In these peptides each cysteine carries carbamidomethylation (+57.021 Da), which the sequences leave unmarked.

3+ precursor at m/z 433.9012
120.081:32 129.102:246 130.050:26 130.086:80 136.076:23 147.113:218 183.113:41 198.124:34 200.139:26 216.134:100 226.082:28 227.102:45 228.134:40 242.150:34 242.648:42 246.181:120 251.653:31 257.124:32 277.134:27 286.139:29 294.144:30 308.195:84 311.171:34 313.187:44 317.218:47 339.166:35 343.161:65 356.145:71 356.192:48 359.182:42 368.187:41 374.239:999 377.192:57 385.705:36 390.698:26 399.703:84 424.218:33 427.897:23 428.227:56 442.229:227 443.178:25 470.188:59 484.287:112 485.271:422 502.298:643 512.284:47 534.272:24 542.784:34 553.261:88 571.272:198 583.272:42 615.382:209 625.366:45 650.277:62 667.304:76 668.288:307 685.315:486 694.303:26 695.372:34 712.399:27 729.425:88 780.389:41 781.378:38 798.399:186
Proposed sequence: KSPEENLQGAVK [high]
Molecular formula: C55H94N16O20
Calculated mass: 1298.6830 Da
Precursor mass error: -1.0 ppm
Intensity explained: 88%
Observed mass: 1298.682 Da
Ion assignments:
120.081 32 n/a
129.102 246 y1-H2O
130.050 26 n/a
130.086 80 y1-NH3
136.076 23 n/a
147.113 218 y1
183.113 41 n/a
198.124 34 b2-H2O
200.139 26 int(NL-CO)
216.134 100 b2
226.082 28 n/a
227.102 45 int(PE)
228.134 40 int(NL)
242.150 34 int(LQ)
242.648 42 n/a
246.181 120 y2
251.653 31 y5^2
257.124 32 int(QGA)
277.134 27 b5-H2O^2
286.139 29 b5^2
294.144 30 n/a
308.195 84 y6^2
311.171 34 n/a
313.187 44 b3
317.218 47 y3
339.166 35 n/a
343.161 65 b6^2
356.145 71 int(PEE)
356.192 48 int(NLQ)
359.182 42 n/a
368.187 41 n/a
374.239 999 y4
377.192 57 n/a
385.705 36 n/a
390.698 26 b7-H2O^2
399.703 84 b7^2
424.218 33 b4-H2O
427.897 23 precursor-H2O^3
428.227 56 precursor-NH3^3
442.229 227 b4
443.178 25 int(SPEE)
470.188 59 int(PEEN)
484.287 112 n/a
485.271 422 y5-NH3
502.298 643 y5
512.284 47 n/a
534.272 24 y10-NH3^2
542.784 34 y10^2
553.261 88 b5-H2O
571.272 198 b5
583.272 42 int(PEENL)
615.382 209 y6
625.366 45 n/a
650.277 62 n/a
667.304 76 b6-H2O
668.288 307 b6-NH3
685.315 486 b6
694.303 26 n/a
695.372 34 n/a
712.399 27 y7-NH3
729.425 88 y7
780.389 41 b7-H2O
781.378 38 b7-NH3
798.399 186 b7

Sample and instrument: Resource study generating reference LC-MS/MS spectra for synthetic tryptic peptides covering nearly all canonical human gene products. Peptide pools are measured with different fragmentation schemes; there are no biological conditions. Sample details: run type: standard. How were the ions fragmented? By HCD. Material: synthetic peptides.